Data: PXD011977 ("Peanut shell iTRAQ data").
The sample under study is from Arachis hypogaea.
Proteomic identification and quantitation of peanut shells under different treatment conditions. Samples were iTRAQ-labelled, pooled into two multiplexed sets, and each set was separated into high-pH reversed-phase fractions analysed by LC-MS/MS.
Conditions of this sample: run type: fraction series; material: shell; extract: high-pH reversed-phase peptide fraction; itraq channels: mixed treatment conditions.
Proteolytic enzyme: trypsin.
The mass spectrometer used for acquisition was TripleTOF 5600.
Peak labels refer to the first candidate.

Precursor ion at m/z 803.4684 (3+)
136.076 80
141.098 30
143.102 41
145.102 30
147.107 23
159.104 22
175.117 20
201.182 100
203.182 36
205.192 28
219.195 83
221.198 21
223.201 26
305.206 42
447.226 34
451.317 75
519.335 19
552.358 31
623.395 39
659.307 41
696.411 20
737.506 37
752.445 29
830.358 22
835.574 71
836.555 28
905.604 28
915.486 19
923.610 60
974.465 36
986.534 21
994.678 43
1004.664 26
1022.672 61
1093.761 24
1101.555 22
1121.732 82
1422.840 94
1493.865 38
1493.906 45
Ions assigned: 451.32: y1, 552.36: y2, 623.40: y3, 752.45: y4, 915.49: y5, 986.53: y6, 1101.56: y7, 737.51: b1, 923.61: b3, 1022.67: b4, 1121.73: b5, 1422.84: b7, 1493.91: b8, 905.60: b3-H2O, 1004.66: b4-H2O, 994.68: a4, 136.08: imm(Y)
Putative IDs:
1. [iTRAQ8plex]-K[iTRAQ8plex]VSVVWDAYEATK[iTRAQ8plex] (99%)
Matched intensity: 49%
Residues the ladder does not order: V2-S3